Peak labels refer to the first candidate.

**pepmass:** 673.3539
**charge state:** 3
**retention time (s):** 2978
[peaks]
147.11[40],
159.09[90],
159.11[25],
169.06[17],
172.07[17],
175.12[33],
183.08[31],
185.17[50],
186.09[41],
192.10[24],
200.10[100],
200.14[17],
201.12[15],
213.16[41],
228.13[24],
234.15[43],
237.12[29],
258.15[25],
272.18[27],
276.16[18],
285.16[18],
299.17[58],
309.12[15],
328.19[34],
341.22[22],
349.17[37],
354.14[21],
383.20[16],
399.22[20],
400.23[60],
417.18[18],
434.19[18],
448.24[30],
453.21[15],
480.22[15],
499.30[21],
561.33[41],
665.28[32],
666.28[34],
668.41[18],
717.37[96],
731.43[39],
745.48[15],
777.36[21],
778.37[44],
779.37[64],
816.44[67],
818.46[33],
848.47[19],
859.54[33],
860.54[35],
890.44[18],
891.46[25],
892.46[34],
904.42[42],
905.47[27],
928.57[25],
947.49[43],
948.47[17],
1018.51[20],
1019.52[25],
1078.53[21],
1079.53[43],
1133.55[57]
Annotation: 147.11 [y1 +K] | 234.15 [y2 +S] | 349.17 [y3 +D] | 448.24 [y4 +V] | 561.33 [y5 +L] | 731.43 [y7 +GL] | 818.46 [y8 +S] | 200.10 [b2 +AQ] | 299.17 [b3 +V] | 183.08 [b2-NH3] | 258.15 [int. GLS] | 285.16 [int. LNG] | 328.19 [int. LVD] | 341.22 [int. QVL]
Plausible peptides:
1. AQVLNGLSDTNSSGLLVDSK (confidence 99%)
PTMs: none | Molecular formula: C84H144N24O33 | Intensity explained: 26% | Bond coverage: 9 of 19 | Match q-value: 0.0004 | Precursor neutral mass: 2017.040 Da | Order taken from the database: A1-Q2, L4-S12, G14-L15

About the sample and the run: Enzymatic digestion was performed using trypsin. Peptide fragmentation: HCD.